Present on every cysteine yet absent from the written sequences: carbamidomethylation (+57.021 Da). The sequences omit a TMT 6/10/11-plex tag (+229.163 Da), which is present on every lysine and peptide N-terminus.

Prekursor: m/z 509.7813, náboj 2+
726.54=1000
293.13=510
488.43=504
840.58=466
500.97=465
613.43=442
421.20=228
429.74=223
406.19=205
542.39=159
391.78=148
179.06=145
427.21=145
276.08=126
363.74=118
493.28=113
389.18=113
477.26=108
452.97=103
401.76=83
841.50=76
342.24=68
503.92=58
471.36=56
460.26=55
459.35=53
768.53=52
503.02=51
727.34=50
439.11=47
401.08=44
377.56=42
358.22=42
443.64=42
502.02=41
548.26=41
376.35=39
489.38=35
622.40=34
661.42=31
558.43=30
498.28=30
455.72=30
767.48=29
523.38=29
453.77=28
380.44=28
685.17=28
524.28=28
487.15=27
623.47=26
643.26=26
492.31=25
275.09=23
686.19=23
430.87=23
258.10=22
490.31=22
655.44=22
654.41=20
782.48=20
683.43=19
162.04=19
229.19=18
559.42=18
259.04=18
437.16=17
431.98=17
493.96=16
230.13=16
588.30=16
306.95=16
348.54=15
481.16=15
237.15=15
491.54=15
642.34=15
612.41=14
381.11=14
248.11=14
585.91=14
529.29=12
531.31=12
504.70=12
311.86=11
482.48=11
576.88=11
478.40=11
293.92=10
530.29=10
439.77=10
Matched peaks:
179.06: y1
293.13: y2
406.19: y3
477.26: y4
548.26: y5
661.42: y6
358.22: b1
471.36: b2
542.39: b3
613.43: b4
726.54: b5
840.58: b6
275.09: y2-H2O
276.08: y2-NH3
389.18: y3-NH3
460.26: y4-NH3
500.97: precursor-H2O++
478.40: y4 isotope
841.50: b6 isotope
Peptide matches:
* QLAALNC 99%
PTMs: only the fixed ones
Theoretical neutral mass: 1017.5480 Da
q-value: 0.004
Taxon: Homo sapiens
Precursor neutral mass: 1017.548 Da
Termini: one end was not made by the enzyme
Residues whose order the peaks leave open: none

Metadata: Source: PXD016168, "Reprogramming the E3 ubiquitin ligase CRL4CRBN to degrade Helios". The sample originates from Homo sapiens. Conditions of this sample: run type: fraction series; strain: Jurkat; material: cells; health: T-cell acute lymphoblastic leukemia cell line; time: 4 hours; tmt channels: vehicle (DMSO) x3, ALV1 1 µM, ALV2 1 µM; fraction: 24. Proteolysis: trypsin. MS2 spectra: CID, acquired on Orbitrap Fusion Lumos. Low-resolution MS/MS; allow 0.5 m/z on fragment masses.